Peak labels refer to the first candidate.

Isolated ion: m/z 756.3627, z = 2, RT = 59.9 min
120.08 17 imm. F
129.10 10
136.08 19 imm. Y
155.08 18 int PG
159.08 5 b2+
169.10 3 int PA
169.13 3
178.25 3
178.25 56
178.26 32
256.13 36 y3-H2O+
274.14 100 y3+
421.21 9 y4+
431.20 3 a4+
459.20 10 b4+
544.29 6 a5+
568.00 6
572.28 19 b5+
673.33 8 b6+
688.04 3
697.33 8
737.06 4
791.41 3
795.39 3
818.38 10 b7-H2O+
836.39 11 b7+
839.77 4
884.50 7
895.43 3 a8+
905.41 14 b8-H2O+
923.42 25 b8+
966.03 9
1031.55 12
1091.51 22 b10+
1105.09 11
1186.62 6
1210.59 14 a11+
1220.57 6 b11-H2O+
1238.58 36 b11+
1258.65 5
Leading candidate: GTYHITYSPAFPGT (99%)
Modified residues: none; Monoisotopic mass: 1510.7092 Da; Precursor mass error: +1.1 ppm; Share of listed intensity explained: 68%; From protein: Filamin-C (FLNC, Q14315); Position in protein: 1210-1223; Organism: Homo sapiens; Stretches of unproven order: G1-T2, Y3-H4, P9-A10, P12-T14

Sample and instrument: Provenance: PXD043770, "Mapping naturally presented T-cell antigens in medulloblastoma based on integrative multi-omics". Organism of origin: Homo sapiens. Tissue lysed in CHAPS buffer; HLA-I (W6/32) and HLA-II (Tü39/L243) immunoaffinity purification, TFA elution, ultrafiltration; some ZipTip C18 desalted, others direct injection; label-free DDA on Orbitrap Fusion Lumos. Experimental condition: material: brain tumor tissue; clinical group: medulloblastoma; extract: HLA class II immunoprecipitation (Tü39 and L243). The analysis was done without digesting the sample with a protease. The instrument in this experiment was Orbitrap Fusion Lumos; ions were fragmented by HCD.